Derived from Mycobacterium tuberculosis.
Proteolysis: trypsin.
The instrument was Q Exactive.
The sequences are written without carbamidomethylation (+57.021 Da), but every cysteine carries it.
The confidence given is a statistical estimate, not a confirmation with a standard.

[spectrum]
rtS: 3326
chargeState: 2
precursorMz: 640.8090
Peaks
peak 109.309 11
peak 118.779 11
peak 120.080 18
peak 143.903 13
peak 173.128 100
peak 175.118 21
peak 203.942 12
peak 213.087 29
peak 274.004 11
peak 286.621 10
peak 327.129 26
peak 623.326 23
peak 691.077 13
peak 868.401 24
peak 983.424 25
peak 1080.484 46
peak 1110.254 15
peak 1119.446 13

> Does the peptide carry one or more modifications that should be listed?
No, none to report.

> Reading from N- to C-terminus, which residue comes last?
It is arginine (R).

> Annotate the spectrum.
175.118 = y1, 623.326 = y5, 868.401 = y7, 983.424 = y8, 1080.484 = y9, 173.128 = a2, 120.080 = Imm-F

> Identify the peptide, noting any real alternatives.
{"TVPDNMGMLFR": 0.99}

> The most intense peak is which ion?
That's a2 at m/z 173.128, in other words the first 2 residues (TV), charge 1+, minus CO.